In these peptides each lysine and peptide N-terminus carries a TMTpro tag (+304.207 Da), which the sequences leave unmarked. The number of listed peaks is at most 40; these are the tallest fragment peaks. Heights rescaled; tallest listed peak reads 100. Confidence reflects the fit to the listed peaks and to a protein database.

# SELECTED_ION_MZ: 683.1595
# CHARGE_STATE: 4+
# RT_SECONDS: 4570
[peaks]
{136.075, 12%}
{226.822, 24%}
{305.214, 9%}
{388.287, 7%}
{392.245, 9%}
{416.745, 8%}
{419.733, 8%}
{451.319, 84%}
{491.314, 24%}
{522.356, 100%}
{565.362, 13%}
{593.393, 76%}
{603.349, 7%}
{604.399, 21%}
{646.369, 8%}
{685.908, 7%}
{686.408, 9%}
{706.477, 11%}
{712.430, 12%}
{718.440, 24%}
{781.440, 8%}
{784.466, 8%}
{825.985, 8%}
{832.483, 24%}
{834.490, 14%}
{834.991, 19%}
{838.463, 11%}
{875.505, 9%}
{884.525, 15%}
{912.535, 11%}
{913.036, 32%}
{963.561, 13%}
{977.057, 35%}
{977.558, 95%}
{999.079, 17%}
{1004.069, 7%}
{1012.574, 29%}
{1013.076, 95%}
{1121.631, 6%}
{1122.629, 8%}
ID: SVLNNPSVVRPVTVGEALAAK
Reliability: 99%
Bonds covered: 13 of 20
From protein: protein-secreting ATPase (Bd1596, Q6MMN0)
Organism: Bdellovibrio bacteriovorus
Order taken from the database: P6-R10, P11-T13, V14-G15
Ion assignments: 451.319 = y1 | 522.356 = y2 | 593.393 = y3 | 706.477 = y4 | 392.245 = b1 | 491.314 = b2 | 604.399 = b3 | 718.440 = b4 | 832.483 = b5 | 685.908 = b10(2+) | 834.490 = b13(2+) | 912.535 = b15(2+) | 977.057 = b16(2+) | 1012.574 = b17(2+) | 825.985 = b13-17(2+) | 875.505 = b14-17(2+) | 1004.069 = b17-17(2+) | 305.214 = tag ion | 686.408 = b10(2+) M+1 | 834.991 = b13(2+) M+1

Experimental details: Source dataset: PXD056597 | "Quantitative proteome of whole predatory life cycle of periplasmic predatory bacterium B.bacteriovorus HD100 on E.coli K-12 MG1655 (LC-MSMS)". The sample derives from Bdellovibrio bacteriovorus HD100. Sample conditions: strain: HD100 and K-12 MG1655; material: cell pellet; genotype: wild type; medium: Ca/HEPES buffer. Digestion was done with trypsin. Mass spectrometer: Orbitrap Fusion Lumos.